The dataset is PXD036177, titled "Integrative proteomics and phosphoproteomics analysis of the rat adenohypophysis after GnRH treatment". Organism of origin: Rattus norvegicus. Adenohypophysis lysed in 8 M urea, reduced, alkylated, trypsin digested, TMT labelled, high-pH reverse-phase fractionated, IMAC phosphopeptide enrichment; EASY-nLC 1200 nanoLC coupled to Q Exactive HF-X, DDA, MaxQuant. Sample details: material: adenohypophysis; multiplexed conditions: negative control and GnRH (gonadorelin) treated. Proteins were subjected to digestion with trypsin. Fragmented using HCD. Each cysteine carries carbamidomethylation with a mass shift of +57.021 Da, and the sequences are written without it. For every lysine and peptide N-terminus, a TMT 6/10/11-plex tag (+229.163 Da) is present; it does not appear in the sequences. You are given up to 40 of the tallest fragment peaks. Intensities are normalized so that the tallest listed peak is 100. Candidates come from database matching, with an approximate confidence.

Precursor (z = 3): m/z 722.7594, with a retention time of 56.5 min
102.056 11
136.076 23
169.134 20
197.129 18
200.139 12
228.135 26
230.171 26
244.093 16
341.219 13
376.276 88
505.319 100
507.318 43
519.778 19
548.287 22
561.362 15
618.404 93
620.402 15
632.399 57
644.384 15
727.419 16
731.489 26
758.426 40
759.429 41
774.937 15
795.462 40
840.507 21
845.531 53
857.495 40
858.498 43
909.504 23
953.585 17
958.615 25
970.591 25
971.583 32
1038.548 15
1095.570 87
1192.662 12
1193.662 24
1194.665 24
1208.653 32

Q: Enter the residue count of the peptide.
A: 15 residues.

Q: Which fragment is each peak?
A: 102.06: imm(E), 136.08: imm(Y), 200.14: internal IN-CO, 228.14: internal IN, 230.17: cleaved tag, 244.09: internal NE, 341.22: internal IIN, 376.28: y1, 505.32: y2, 561.36: b3, 618.40: y3, 632.40: b4, 731.49: y4, 759.43: y11-NH3²⁺, 795.46: b5, 845.53: y5, 909.50: b6, 958.62: y6, 1038.55: b7, 1095.57: b8, 1208.65: b9

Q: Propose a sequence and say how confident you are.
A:
1. LFAAYNEGIINLLEK, probability 99%

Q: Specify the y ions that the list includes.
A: y1, y2, y3, y4, y5 and y6.

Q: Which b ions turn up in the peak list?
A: b3, b4, b5, b6, b7, b8 and b9.

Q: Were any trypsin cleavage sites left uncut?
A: It has none.

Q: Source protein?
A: Phosphatidylinositol-binding clathrin assembly protein (Picalm, O55012), residues 207 to 221.